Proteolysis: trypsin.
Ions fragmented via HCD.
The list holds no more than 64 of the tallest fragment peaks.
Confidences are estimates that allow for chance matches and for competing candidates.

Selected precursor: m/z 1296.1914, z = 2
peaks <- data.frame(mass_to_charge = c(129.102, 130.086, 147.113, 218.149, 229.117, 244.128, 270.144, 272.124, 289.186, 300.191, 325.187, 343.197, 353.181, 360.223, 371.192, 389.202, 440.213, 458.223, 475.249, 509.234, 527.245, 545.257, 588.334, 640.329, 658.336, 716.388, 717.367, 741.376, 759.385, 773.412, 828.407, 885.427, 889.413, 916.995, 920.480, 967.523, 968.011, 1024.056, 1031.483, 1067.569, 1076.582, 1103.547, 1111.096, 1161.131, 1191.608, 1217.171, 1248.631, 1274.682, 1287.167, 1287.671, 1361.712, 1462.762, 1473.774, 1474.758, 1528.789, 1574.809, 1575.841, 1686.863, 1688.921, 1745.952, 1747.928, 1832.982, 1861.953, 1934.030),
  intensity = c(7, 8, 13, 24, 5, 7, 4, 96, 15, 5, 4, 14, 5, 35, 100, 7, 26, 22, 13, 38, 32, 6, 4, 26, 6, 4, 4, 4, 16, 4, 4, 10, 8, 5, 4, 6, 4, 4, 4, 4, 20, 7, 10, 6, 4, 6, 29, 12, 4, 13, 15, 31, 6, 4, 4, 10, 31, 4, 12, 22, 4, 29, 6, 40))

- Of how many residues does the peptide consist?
  Residues: 26.

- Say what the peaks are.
  147.113 -> y1 +K | 218.149 -> y2 +A | 289.186 -> y3 +A | 360.223 -> y4 +A | 475.249 -> y5 +D | 588.334 -> y6 +L | 716.388 -> y8 +GA | 773.412 -> y9 +G | 920.480 -> y10 +F | 1076.582 -> y11 +R | 1191.608 -> y12 +D | 1248.631 -> y13 +G | 1361.712 -> y14 +I | 1462.762 -> y15 +T | 1575.841 -> y16 +L | 1688.921 -> y17 +L | 1745.952 -> y18 +G | 1832.982 -> y19 +S | 916.995 -> y19^2+ | 1934.030 -> y20 +T | 967.523 -> y20^2+ | 1024.056 -> y21^2+ +L | 1067.569 -> y22^2+ +S | 1111.096 -> y23^2+ +S | 1217.171 -> y25^2+ +LV | 272.124 -> b2 +[Carbamyl]-DL | 371.192 -> b3 +V | 458.223 -> b4 +S | 545.257 -> b5 +S | 658.336 -> b6 +L | 759.385 -> b7 +T | 129.102 -> y1-18 | 130.086 -> y1-17 | 353.181 -> b3-18 | 440.213 -> b4-18 | 527.245 -> b5-18 | 640.329 -> b6-18 | 741.376 -> b7-18 | 828.407 -> b8-18 | 885.427 -> b9-18 | 244.128 -> a2 | 343.197 -> a3 | 1287.671 -> parent-17^2+ | 229.117 -> internal LD | 300.191 -> internal LVS | 389.202 -> internal SSLT

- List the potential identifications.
  * [Carbamyl]-DLVSSLTSGLLTIGDRFGGALDAAAK [99%]

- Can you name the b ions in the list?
  b2, b3, b4, b5, b6 and b7.

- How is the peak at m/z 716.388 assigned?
  m/z 716.388 is y8: the last 8 residues (GALDAAAK), charge 1+.

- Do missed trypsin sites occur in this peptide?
  1 skipped, after R16.